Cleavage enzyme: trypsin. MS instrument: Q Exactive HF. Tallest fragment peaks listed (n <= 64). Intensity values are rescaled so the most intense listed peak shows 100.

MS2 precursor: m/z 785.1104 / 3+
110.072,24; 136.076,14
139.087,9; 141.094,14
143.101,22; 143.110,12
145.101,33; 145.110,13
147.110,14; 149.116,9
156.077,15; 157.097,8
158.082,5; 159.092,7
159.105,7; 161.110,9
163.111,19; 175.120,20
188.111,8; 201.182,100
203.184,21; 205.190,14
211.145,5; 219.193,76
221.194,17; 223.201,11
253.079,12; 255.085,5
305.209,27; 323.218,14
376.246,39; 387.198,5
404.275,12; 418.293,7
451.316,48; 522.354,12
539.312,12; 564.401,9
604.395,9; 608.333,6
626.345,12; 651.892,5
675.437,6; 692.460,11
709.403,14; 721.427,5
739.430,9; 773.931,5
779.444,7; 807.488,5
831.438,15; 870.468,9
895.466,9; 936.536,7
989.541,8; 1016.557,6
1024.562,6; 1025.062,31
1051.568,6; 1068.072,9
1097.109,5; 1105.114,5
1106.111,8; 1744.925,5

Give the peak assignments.
* 136.076 = immonium Y
* 376.246 = b1
* 451.316 = y1
* 539.312 = b2
* 564.401 = y2
* 608.333 = b3-H2O
* 626.345 = b3
* 651.892 = b6(2+)
* 675.437 = y3-NH3
* 692.460 = y3
* 709.403 = b7(2+)
* 721.427 = b4-H2O
* 739.430 = b4
* 773.931 = b8(2+)
* 779.444 = parent-NH3(3+)
* 807.488 = y4
* 831.438 = b9(2+)
* 870.468 = b5
* 895.466 = b10(2+)
* 936.536 = y5
* 989.541 = y11(2+)
* 1051.568 = y6

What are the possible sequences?
(+304.21)-AYSIMK(+304.21)DEDQIK(+304.21) (secure)

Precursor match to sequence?
Using the theoretical m/z of 785.1115, one obtains an error of -1.4 ppm.